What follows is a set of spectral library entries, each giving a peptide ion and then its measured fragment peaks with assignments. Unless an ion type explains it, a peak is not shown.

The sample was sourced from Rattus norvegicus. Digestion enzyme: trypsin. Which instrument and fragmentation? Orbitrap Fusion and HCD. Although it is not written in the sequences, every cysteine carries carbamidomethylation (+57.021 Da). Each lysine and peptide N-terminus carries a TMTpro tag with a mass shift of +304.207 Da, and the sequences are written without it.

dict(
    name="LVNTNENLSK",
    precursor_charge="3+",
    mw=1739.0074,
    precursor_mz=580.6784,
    peaks=[(418.299,100,"b1"),(538.353,87,"y2"),(451.321,76,"y1"),(517.368,66,"b2"),(631.411,62,"b3"),(305.215,36,"cleaved tag"),(390.304,20,"a1"),(216.098,14,"int(NT)"),(226.083,13,"int(NE-H2O)"),(198.088,13,"int(NT-H2O)"),(732.458,13,"b4"),(846.502,13,"b5"),(651.437,12,"y3"),(489.373,9,"a2"),(244.093,9,"int(NE)"),(765.481,8,"y4"),(714.447,8,"b4-H2O"),(603.416,5,"a3"),(975.542,5,"b6"),(188.103,4,"int(NT-CO)")]
)
Assignment confidence: firm, 99%

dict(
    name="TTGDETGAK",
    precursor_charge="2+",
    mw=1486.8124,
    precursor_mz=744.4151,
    peaks=[(679.359,100,"b4"),(305.215,51,"cleaved tag"),(579.380,32,"y3"),(809.468,31,"y5"),(406.263,30,"b1"),(451.320,29,"y1"),(808.401,26,"b5"),(966.473,26,"b7"),(522.358,25,"y2"),(680.428,19,"y4"),(507.311,16,"b2"),(378.268,15,"a1")]
)
Assignment confidence: firm, 99%

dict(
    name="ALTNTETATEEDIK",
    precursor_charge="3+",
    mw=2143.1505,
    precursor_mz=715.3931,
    peaks=[(451.321,100,"y1"),(376.252,46,"b1"),(489.337,42,"b2"),(704.427,42,"b4"),(564.405,40,"y2"),(305.215,40,"cleaved tag"),(590.385,36,"b3"),(679.432,29,"y3"),(934.517,27,"b6"),(203.103,24,"int(TE-CO)"),(805.473,23,"b5"),(231.098,12,"int(TE)"),(213.087,11,"int(TE-H2O)"),(348.257,10,"a1"),(808.474,9,"y4")]
)
Assignment confidence: firm, 99%

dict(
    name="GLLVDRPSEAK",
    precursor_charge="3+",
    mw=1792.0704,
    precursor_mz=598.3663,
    peaks=[(451.321,100,"y1"),(305.215,87,"cleaved tag"),(588.405,74,"b3"),(475.321,71,"b2"),(362.237,43,"b1"),(522.357,38,"y2"),(802.500,35,"b5"),(496.298,27,"y6++"),(835.487,27,"y5"),(687.474,24,"b4"),(447.326,24,"a2"),(479.804,23,"b6++")]
)
Assignment confidence: firm, 99%